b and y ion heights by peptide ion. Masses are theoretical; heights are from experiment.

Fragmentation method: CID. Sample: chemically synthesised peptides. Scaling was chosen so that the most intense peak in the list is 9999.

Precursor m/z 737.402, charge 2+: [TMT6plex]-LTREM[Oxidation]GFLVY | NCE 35
• 281.1496 → 400 y(2)+
• 343.2543 → 300 b(1)+
• 438.7442 → 300 b(5)++
• 444.3019 → 200 b(2)+
• 541.3021 → 1300 y(4)+
• 566.2788 → 2500 y(9)++
• 597.3311 → 8197 b(8)++
• 598.3235 → 900 y(5)+
• 600.4031 → 800 b(3)+
• 646.8654 → 9999 b(9)++
• 729.4457 → 700 b(4)+
• 876.4811 → 100 b(5)+
• 1080.5709 → 400 b(7)+
• 1131.5503 → 500 y(9)+
• 1193.6550 → 1000 b(8)+
• 1292.7234 → 200 b(9)+

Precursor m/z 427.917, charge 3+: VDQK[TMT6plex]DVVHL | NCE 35
• 132.1019 → 300 y(1)+
• 215.1026 → 1999 b(2)+
• 269.1608 → 1000 y(2)+
• 343.1612 → 1400 b(3)+
• 350.7132 → 5097 b(4)++
• 368.2292 → 4499 y(3)+
• 408.2267 → 3000 b(5)++
• 457.7609 → 2600 b(6)++
• 467.2976 → 1300 y(4)+
• 470.2949 → 5600 y(6)++
• 507.2951 → 900 b(7)++
• 534.3242 → 9999 y(7)++
• 575.8245 → 1700 b(8)++
• 582.3246 → 4799 y(5)+
• 591.8376 → 7597 y(8)++
• 700.4191 → 300 b(4)+

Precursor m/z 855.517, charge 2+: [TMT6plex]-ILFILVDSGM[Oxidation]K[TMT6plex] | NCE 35
• 343.2543 → 2700 b(1)+
• 376.2757 → 1000 y(1)+
• 456.3383 → 3401 b(2)+
• 523.3112 → 300 y(2)+
• 580.3326 → 900 y(3)+
• 603.4067 → 9999 b(3)+
• 667.3646 → 6498 y(4)+
• 716.4908 → 6699 b(4)+
• 782.3916 → 3899 y(5)+
• 829.5749 → 5800 b(5)+
• 881.4600 → 2800 y(6)+
• 928.6433 → 4499 b(6)+
• 994.5441 → 4599 y(7)+
• 1043.6703 → 9198 b(7)+
• 1107.6282 → 2500 y(8)+
• 1130.7023 → 1100 b(8)+
• 1187.7238 → 400 b(9)+
• 1254.6965 → 2700 y(9)+
• 1334.7592 → 500 b(10)+
• 1367.7806 → 2600 y(10)+

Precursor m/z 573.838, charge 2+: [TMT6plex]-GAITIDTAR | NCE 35
• 175.1190 → 700 y(1)+
• 246.1561 → 100 y(2)+
• 287.1917 → 300 b(1)+
• 288.1610 → 200 y(5)++
• 347.2037 → 6699 y(3)+
• 358.2288 → 700 b(2)+
• 430.7455 → 100 y(8)++
• 462.2307 → 300 y(4)+
• 471.3128 → 1400 b(3)+
• 676.3624 → 600 y(6)+
• 685.4446 → 1000 b(5)+
• 789.4465 → 500 y(7)+
• 800.4716 → 9999 b(6)+
• 860.4836 → 700 y(8)+
• 901.5192 → 600 b(7)+
• 972.5563 → 900 b(8)+

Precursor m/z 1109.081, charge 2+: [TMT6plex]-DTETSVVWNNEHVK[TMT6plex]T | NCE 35
• 345.1971 → 1200 b(1)+
• 446.2448 → 100 b(2)+
• 477.3234 → 2300 y(2)+
• 575.2874 → 1100 b(3)+
• 576.3918 → 1700 y(3)+
• 628.8329 → 200 y(8)++
• 676.3351 → 1200 b(4)+
• 678.3671 → 300 y(9)++
• 713.4507 → 1999 y(4)+
• 727.9013 → 100 y(10)++
• 763.3671 → 2300 b(5)+
• 821.3890 → 1300 b(12)++
• 821.9412 → 400 y(12)++
• 842.4933 → 1000 y(5)+
• 862.4355 → 3798 b(6)+
• 870.9232 → 500 b(13)++
• 936.9863 → 1100 y(14)++
• 956.5363 → 1500 y(6)+
• 961.5040 → 6201 b(7)+
• 1049.5521 → 9999 b(14)++
• 1070.5792 → 2300 y(7)+
• 1147.5833 → 1200 b(8)+
• 1256.6584 → 5200 y(8)+
• 1261.6262 → 900 b(9)+
• 1355.7269 → 2800 y(9)+
• 1375.6691 → 300 b(10)+
• 1454.7953 → 900 y(10)+
• 1504.7117 → 1200 b(11)+
• 1541.8274 → 500 y(11)+
• 1641.7706 → 1500 b(12)+
• 1642.8750 → 1400 y(12)+
• 1740.8390 → 1400 b(13)+
• 1771.9176 → 300 y(13)+
• 1872.9653 → 600 y(14)+

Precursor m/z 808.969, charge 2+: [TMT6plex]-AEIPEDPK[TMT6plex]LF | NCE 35
• 301.2073 → 400 b(1)+
• 430.2499 → 2800 b(2)+
• 543.3340 → 2700 b(3)+
• 669.8871 → 600 b(8)++
• 726.4291 → 900 b(9)++
• 733.4810 → 9999 y(4)+
• 769.4293 → 400 b(5)+
• 848.5079 → 300 y(5)+
• 884.4563 → 8398 b(6)+
• 1074.6033 → 3100 y(7)+
• 1187.6874 → 500 y(8)+
• 1316.7300 → 200 y(9)+

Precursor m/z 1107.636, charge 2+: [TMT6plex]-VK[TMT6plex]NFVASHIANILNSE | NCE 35
• 575.3035 → 100 y(5)+
• 634.3357 → 100 y(12)++
• 671.4058 → 2800 b(8)++
• 686.4965 → 400 b(2)+
• 689.3464 → 200 y(6)+
• 707.8699 → 200 y(13)++
• 727.9478 → 2900 b(9)++
• 760.3835 → 200 y(7)+
• 763.4664 → 2800 b(10)++
• 764.8914 → 100 y(14)++
• 800.5394 → 400 b(3)+
• 820.4879 → 9599 b(11)++
• 873.4677 → 100 y(8)+
• 877.0299 → 9999 b(12)++
• 933.5719 → 2800 b(13)++
• 943.5203 → 200 y(15)++
• 947.6078 → 800 b(4)+
• 990.5934 → 4799 b(14)++
• 1010.5266 → 600 y(9)+
• 1034.1094 → 2199 b(15)++
• 1046.6763 → 1999 b(5)+
• 1097.5586 → 100 y(10)+
• 1117.7134 → 1200 b(6)+
• 1168.5957 → 400 y(11)+
• 1204.7454 → 1300 b(7)+
• 1267.6641 → 200 y(12)+
• 1341.8043 → 1400 b(8)+
• 1414.7325 → 200 y(13)+
• 1454.8884 → 1500 b(9)+
• 1525.9255 → 700 b(10)+
• 1528.7754 → 200 y(14)+
• 1639.9684 → 100 b(11)+
• 1753.0525 → 100 b(12)+

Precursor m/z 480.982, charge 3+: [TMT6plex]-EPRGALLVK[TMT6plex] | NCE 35
• 306.6870 → 800 b(3)++
• 359.2128 → 3100 b(1)+
• 370.7163 → 200 b(5)++
• 376.2757 → 1400 y(1)+
• 427.2583 → 400 b(6)++
• 533.3345 → 500 b(8)++
• 541.8660 → 9999 y(8)++
• 588.4282 → 800 y(3)+
• 701.5123 → 200 y(4)+
• 829.5709 → 400 y(6)+

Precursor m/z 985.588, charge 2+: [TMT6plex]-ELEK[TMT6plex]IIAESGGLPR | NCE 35
• 359.2128 → 1296 b(1)+
• 385.2558 → 185 y(3)+
• 442.2773 → 370 y(4)+
• 472.2969 → 926 b(2)+
• 499.2987 → 741 y(5)+
• 586.3307 → 6293 y(6)+
• 601.3395 → 1482 b(3)+
• 628.4049 → 1666 b(7)++
• 685.4219 → 4260 y(11)++
• 692.9262 → 926 b(8)++
• 715.3734 → 1666 y(7)+
• 736.4423 → 1296 b(9)++
• 749.9432 → 1296 y(12)++
• 764.9530 → 1111 b(10)++
• 786.4105 → 4628 y(8)+
• 793.4637 → 7778 b(11)++
• 806.4852 → 9999 y(13)++
• 850.0057 → 2964 b(12)++
• 898.5321 → 2407 b(13)++
• 899.4945 → 5927 y(9)+
• 958.5974 → 7221 b(4)+
• 1012.5786 → 2964 y(10)+
• 1071.6814 → 4260 b(5)+
• 1184.7655 → 3332 b(6)+
• 1255.8026 → 2593 b(7)+
• 1369.8364 → 2221 y(11)+
• 1384.8452 → 4260 b(8)+
• 1471.8772 → 741 b(9)+
• 1498.8790 → 1482 y(12)+
• 1528.8987 → 185 b(10)+
• 1585.9202 → 926 b(11)+
• 1611.9631 → 1852 y(13)+
• 1699.0042 → 2221 b(12)+
• 1796.0570 → 1111 b(13)+

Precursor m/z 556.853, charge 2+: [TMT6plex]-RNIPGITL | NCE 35
• 233.1496 → 1000 y(2)+
• 355.7292 → 200 b(4)++
• 384.2399 → 1400 b(5)++
• 386.2713 → 300 b(1)+
• 403.2551 → 100 y(4)+
• 440.7820 → 2700 b(6)++
• 491.3058 → 5800 b(7)++
• 500.3079 → 9999 y(5)+
• 613.3920 → 1800 y(6)+
• 767.4725 → 500 b(5)+
• 880.5566 → 1600 b(6)+
• 981.6043 → 200 b(7)+

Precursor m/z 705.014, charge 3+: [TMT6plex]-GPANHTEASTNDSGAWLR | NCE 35
• 287.1917 → 238 b(1)+
• 288.2030 → 476 y(2)+
• 301.6741 → 714 y(5)++
• 345.1901 → 1190 y(6)++
• 353.6953 → 2619 b(5)++
• 404.2192 → 4760 b(6)++
• 455.2816 → 1666 b(3)+
• 459.7250 → 5239 y(8)++
• 468.7405 → 6430 b(7)++
• 474.2823 → 1904 y(3)+
• 504.2590 → 9999 b(8)++
• 545.3195 → 1904 y(4)+
• 547.7750 → 2142 b(9)++
• 553.7649 → 714 y(10)++
• 569.3245 → 6191 b(4)+
• 589.2834 → 3095 y(11)++
• 598.2989 → 714 b(10)++
• 602.3409 → 2142 y(5)+
• 653.8047 → 476 y(12)++
• 655.3203 → 1428 b(11)++
• 689.3729 → 7616 y(6)+
• 712.8338 → 476 b(12)++
• 756.3499 → 1428 b(13)++
• 772.8580 → 1428 y(14)++
• 784.8605 → 3095 b(14)++
• 804.3999 → 2619 y(7)+
• 807.4311 → 476 b(6)+
• 820.3791 → 2619 b(15)++
• 829.8795 → 1428 y(15)++
• 913.9244 → 1428 y(17)++
• 918.4428 → 4284 y(8)+
• 936.4736 → 476 b(7)+
• 969.9608 → 1428 b(17)++
• 1019.4905 → 4523 y(9)+
• 1106.5225 → 4760 y(10)+
• 1177.5596 → 3332 y(11)+
• 1306.6022 → 2142 y(12)+
• 1407.6499 → 476 y(13)+

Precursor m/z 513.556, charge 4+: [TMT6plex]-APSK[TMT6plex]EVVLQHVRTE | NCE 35
• 249.1081 → 200 y(2)+
• 301.2073 → 300 b(1)+
• 321.1719 → 1400 y(5)++
• 385.2012 → 200 y(6)++
• 405.2092 → 900 y(3)+
• 421.7787 → 900 b(4)++
• 441.7432 → 800 y(7)++
• 485.2921 → 900 b(3)+
• 486.2999 → 6098 b(5)++
• 491.2774 → 500 y(8)++
• 504.2776 → 1899 y(4)+
• 516.6485 → 200 b(10)+++
• 535.8342 → 6098 b(6)++
• 540.8116 → 300 y(9)++
• 549.6713 → 500 b(11)+++
• 584.3386 → 1100 y(13)+++
• 585.3683 → 9999 b(7)++
• 601.7050 → 1000 b(12)+++
• 605.3329 → 100 y(10)++
• 635.3876 → 200 b(13)+++
• 641.3365 → 5898 y(5)+
• 705.9397 → 3899 b(9)++
• 769.3951 → 1500 y(6)+
• 882.4792 → 700 y(7)+
• 981.5476 → 100 y(8)+

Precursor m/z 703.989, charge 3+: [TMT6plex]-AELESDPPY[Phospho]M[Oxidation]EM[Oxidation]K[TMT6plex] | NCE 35
• 376.2757 → 600 y(1)+
• 400.1982 → 200 y(4)++
• 430.2499 → 100 b(2)+
• 523.3112 → 300 y(2)+
• 570.2394 → 200 y(6)++
• 618.7658 → 9999 y(7)++
• 652.3537 → 400 y(3)+
• 672.3766 → 1700 b(4)+
• 676.2793 → 500 y(8)++
• 719.7953 → 100 y(9)++
• 759.4086 → 300 b(5)+
• 799.3891 → 200 y(4)+
• 874.4355 → 4499 b(6)+
• 971.4883 → 100 b(7)+
• 1139.4716 → 100 y(6)+

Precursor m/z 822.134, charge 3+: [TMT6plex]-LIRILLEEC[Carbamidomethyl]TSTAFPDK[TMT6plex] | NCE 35
• 294.6814 → 500 y(3)++
• 343.2543 → 600 b(1)+
• 368.2156 → 600 y(4)++
• 376.2757 → 4099 y(1)+
• 419.8074 → 200 b(5)++
• 456.3383 → 200 b(2)+
• 476.3495 → 300 b(6)++
• 491.3027 → 900 y(2)+
• 497.7740 → 100 y(7)++
• 540.8707 → 1100 b(7)++
• 548.2978 → 100 y(8)++
• 588.3555 → 9999 y(3)+
• 605.3920 → 1400 b(8)++
• 612.4395 → 200 b(3)+
• 628.3131 → 200 y(9)++
• 685.4073 → 900 b(9)++
• 692.8344 → 400 y(10)++
• 725.5235 → 700 b(4)+
• 735.4238 → 5200 y(4)+
• 757.3557 → 700 y(11)++
• 779.4472 → 2099 b(11)++
• 806.4610 → 2099 y(5)+
• 813.8978 → 500 y(12)++
• 829.9711 → 800 b(12)++
• 838.6076 → 500 b(5)+
• 865.4896 → 7797 b(13)++
• 870.4398 → 200 y(13)++
• 907.5087 → 900 y(6)+
• 939.0238 → 8598 b(14)++
• 951.6917 → 700 b(6)+
• 987.5502 → 300 b(15)++
• 994.5406 → 600 y(7)+
• 1005.0324 → 200 y(15)++
• 1045.0637 → 1300 b(16)++
• 1061.5745 → 500 y(16)++
• 1080.7343 → 500 b(7)+
• 1095.5884 → 500 y(8)+
• 1209.7769 → 300 b(8)+
• 1255.6190 → 200 y(9)+
• 1369.8075 → 200 b(9)+
• 1384.6616 → 100 y(10)+
• 1470.8551 → 300 b(10)+
• 1557.8872 → 100 b(11)+
• 1729.9719 → 300 b(13)+
• 1877.0404 → 200 b(14)+